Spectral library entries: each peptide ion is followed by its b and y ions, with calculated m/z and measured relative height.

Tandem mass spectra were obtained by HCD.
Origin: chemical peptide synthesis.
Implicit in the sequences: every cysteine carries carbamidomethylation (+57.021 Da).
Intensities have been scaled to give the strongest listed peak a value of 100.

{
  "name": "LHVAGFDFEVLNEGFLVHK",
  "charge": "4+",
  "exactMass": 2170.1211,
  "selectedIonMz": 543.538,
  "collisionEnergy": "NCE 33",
  "mz": [740.373, 528.795, 943.500, 700.414, 284.172, 251.150, 578.330, 350.219, 625.346, 478.277, 1056.584, 383.240, 887.441, 642.851, 147.113, 829.457, 496.324, 1016.484],
  "intensity": [100, 79, 78, 73, 63, 60, 54, 52, 51, 50, 41, 38, 37, 29, 28, 28, 24, 20],
  "ion": ["b7", "y9^2", "y8", "y6", "y2", "b2", "y10^2", "b3", "b6", "b5", "y9", "y3", "b8", "y11^2", "y1", "y7", "y4", "b9"]
}

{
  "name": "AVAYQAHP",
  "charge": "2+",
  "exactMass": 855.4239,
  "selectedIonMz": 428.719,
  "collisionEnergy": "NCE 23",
  "mz": [686.326, 171.113, 615.289, 242.150, 452.225, 343.666, 253.130, 324.167, 393.201, 116.071, 785.394, 308.148, 741.368, 405.213],
  "intensity": [100, 37, 20, 9, 8, 6, 5, 4, 3, 1, 1, 1, 1, 1],
  "ion": ["y6", "b2", "y5", "b3", "y4", "y6^2", "y2", "y3", "y7^2", "y1", "y7", "y5^2", "b7", "b4"]
}

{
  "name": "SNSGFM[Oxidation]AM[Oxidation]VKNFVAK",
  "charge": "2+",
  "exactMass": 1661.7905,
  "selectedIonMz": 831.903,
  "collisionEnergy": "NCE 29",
  "mz": [218.150, 147.113, 1023.566, 731.365, 202.082, 578.330, 788.387, 317.218, 706.425, 687.849, 805.493, 585.804, 289.114, 1445.655, 346.136],
  "intensity": [100, 98, 59, 58, 31, 29, 29, 27, 26, 24, 24, 21, 19, 19, 18],
  "ion": ["y2", "y1", "y9", "y13^2", "b2", "y5", "y14^2", "y3", "y6", "y12^2", "y7", "y10^2", "b3", "b13", "b4"]
}

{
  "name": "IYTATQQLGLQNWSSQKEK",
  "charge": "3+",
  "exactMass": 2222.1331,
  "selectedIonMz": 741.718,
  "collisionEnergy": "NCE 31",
  "mz": [974.500, 974.000, 277.155, 887.958, 1304.659, 1006.495, 1055.532, 706.373, 923.476, 147.113, 773.405, 709.375, 892.452, 1417.743, 837.434, 652.833, 276.155, 619.341, 1134.554, 404.250],
  "intensity": [100, 82, 48, 38, 35, 35, 33, 32, 31, 29, 20, 17, 17, 15, 15, 13, 12, 11, 11, 7],
  "ion": ["b17^2", "y17^2", "b2", "y15^2", "y11", "y8", "y18^2", "y6", "y16^2", "y1", "y13^2", "y12^2", "y7", "y12", "y14^2", "y11^2", "y2", "y5", "y9", "y3"]
}

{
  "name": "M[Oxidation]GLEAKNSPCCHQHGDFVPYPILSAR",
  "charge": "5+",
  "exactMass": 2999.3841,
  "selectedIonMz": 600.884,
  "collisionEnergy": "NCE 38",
  "mz": [656.409, 446.272, 613.584, 559.356, 333.188, 328.708, 175.119, 318.148, 919.872, 205.064, 662.607, 993.406, 916.525, 1042.940, 447.191, 819.472, 847.398, 246.156, 518.228, 833.848, 556.234, 695.629, 575.241, 760.366, 765.318],
  "intensity": [100, 91, 43, 38, 24, 24, 22, 16, 13, 13, 12, 12, 9, 7, 6, 6, 4, 4, 4, 3, 3, 3, 2, 2, 2],
  "ion": ["y6", "y4", "b16^3", "y5", "y3", "y6^2", "y1", "b3", "b16^2", "b2", "b17^3", "b17^2", "y8", "b18^2", "b4", "y7", "b8", "y2", "b5", "b14^2", "b14^3", "b18^3", "b15^3", "b7", "b13^2"]
}

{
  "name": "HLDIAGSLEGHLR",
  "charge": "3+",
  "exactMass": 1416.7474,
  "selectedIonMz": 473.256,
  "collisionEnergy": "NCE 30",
  "mz": [611.326, 482.283, 694.352, 479.261, 251.150, 607.320, 724.410, 868.464, 366.177, 175.119, 550.298, 362.709, 241.645, 425.262, 288.203, 470.254, 306.167, 939.501, 275.653, 213.135, 434.735, 406.225, 811.442, 584.309, 807.436, 347.680, 304.164, 526.796, 640.852, 240.134, 565.783, 993.500, 936.479, 622.325, 404.222, 468.743],
  "intensity": [100, 99, 43, 36, 32, 32, 20, 19, 18, 17, 17, 17, 17, 15, 15, 13, 12, 12, 10, 9, 9, 8, 8, 8, 7, 7, 4, 4, 4, 2, 2, 2, 1, 1, 1, 1],
  "ion": ["y5", "y4", "b7", "b4", "b2", "b6", "y6", "y8", "b3", "y1", "b5", "y6^2", "y4^2", "y3", "y2", "y9^2", "y5^2", "y9", "b5^2", "y3^2", "y8^2", "y7^2", "y7", "y11^2", "b8", "b7^2", "b6^2", "y10^2", "y12^2", "b4^2", "b11^2", "b10", "b9", "b12^2", "b8^2", "b9^2"]
}

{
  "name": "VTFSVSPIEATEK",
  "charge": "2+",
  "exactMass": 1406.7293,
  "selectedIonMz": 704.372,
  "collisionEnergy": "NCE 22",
  "mz": [874.452, 604.314, 201.123, 787.420, 1060.552, 435.224, 1207.620, 534.292, 973.520, 654.838, 621.324, 448.240, 348.192, 377.203, 577.283, 487.264, 276.155, 394.213, 147.113, 1308.668, 437.729, 690.367, 530.780, 831.461, 960.504, 1031.541, 718.377, 1261.631, 1132.589],
  "intensity": [100, 64, 46, 45, 27, 26, 24, 21, 21, 10, 9, 6, 6, 5, 4, 3, 3, 2, 2, 2, 1, 1, 1, 1, 1, 1, 1, 1, 1],
  "ion": ["y8", "y11^2", "b2", "y7", "y10", "b4", "y11", "b5", "y9", "y12^2", "b6", "y4", "b3", "y3", "y5", "y9^2", "y2", "y7^2", "y1", "y12", "y8^2", "y6", "y10^2", "b8", "b9", "b10", "b7", "b12", "b11"]
}

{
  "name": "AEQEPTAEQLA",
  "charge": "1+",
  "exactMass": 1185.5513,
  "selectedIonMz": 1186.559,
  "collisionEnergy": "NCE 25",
  "mz": [729.378, 1097.511, 856.368, 984.427, 727.326, 656.289, 458.188, 858.420, 986.479, 329.146, 555.241, 201.087],
  "intensity": [100, 73, 48, 48, 40, 14, 13, 12, 9, 6, 3, 1],
  "ion": ["y7", "b10", "b8", "b9", "b7", "b6", "b4", "y8", "y9", "b3", "b5", "b2"]
}

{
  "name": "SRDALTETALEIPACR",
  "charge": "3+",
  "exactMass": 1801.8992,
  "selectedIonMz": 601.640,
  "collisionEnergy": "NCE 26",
  "mz": [503.239, 745.366, 945.464, 616.324, 1187.590, 858.441, 858.450, 252.123, 473.235, 874.427, 773.379, 1058.548, 594.299, 437.717, 529.777, 644.336, 543.289, 929.487, 1300.674, 308.665, 175.119, 406.187, 1030.535, 429.729, 515.771, 387.193, 244.140],
  "intensity": [100, 45, 40, 35, 24, 23, 23, 17, 12, 11, 11, 9, 8, 7, 7, 5, 5, 4, 4, 3, 3, 2, 2, 1, 1, 1, 1],
  "ion": ["y4", "y6", "b9", "y5", "b11", "y15^2", "y7", "y4^2", "b9^2", "b8", "b7", "b10", "b11^2", "b8^2", "b10^2", "b6", "b5", "y8", "b12", "y5^2", "y1", "y3", "y9", "y7^2", "y9^2", "b7^2", "b2"]
}

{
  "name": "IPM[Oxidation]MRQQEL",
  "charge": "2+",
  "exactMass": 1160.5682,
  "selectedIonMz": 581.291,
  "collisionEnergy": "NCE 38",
  "mz": [804.403, 951.439, 524.749, 132.102, 1048.491, 673.363, 645.321, 211.144, 515.744, 451.223, 358.180, 261.145],
  "intensity": [100, 59, 37, 29, 28, 22, 13, 10, 5, 4, 3, 3],
  "ion": ["y6", "y7", "y8^2", "y1", "y8", "y5", "b5", "b2", "b8^2", "b7^2", "b3", "y2"]
}

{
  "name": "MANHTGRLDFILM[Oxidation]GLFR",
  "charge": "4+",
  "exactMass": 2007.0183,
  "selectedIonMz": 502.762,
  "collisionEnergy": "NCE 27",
  "mz": [628.814, 572.272, 492.293, 685.356, 639.328, 498.738, 322.187, 752.412, 320.168, 435.271, 175.119, 1143.536, 376.710, 787.384, 485.271],
  "intensity": [100, 98, 68, 51, 46, 19, 18, 13, 10, 8, 8, 7, 6, 6, 3],
  "ion": ["b11^2", "b10^2", "y4", "b12^2", "y5", "b9^2", "y2", "y6", "y5^2", "y3", "y1", "b10", "y6^2", "b14^2", "y12^3"]
}